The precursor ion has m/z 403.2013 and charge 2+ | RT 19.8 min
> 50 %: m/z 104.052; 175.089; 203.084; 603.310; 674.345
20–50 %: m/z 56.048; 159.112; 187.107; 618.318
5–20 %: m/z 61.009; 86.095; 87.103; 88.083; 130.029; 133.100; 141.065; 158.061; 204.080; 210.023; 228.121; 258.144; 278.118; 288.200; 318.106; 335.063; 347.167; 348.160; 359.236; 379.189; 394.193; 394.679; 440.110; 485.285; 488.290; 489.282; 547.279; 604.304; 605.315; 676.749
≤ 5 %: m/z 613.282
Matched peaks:
y2+	288.200
y3+	359.236
y4+	488.290
y5+	603.310
y6+	674.345
b2+	203.084
b3+	318.106
a2+	175.089
p-H2O++	394.193
p-NH3++	394.679
imm L/I	86.095
imm M	104.052
Sequences that fit:
  MADEALR (90%)
Modified residues: none
Matched intensity: 60%
Bonds covered: 5 of 6
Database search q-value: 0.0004
Taxon: Haloferax mediterranei
Order taken from the database: L6-R7

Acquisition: Biological source: Haloferax mediterranei ATCC 33500. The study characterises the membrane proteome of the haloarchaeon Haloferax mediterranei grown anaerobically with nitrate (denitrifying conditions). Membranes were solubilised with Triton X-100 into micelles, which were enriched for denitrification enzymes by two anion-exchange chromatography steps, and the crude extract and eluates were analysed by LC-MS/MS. Experimental condition: strain: R-4 (ATCC 33500); material: membrane fraction (detergent micelles); genotype: wild type; treatment: anaerobic with 50 mM nitrate (denitrifying); time: 6 days anaerobic incubation; medium: 20% salt water with 0.5% yeast extract; extract: Triton X-100 solubilised membrane proteins; method: reversed-phase peptide LC, positive ESI QTOF, Auto MS/MS. The protein sample was treated with trypsin for digestion. Fragment ions were generated by CID.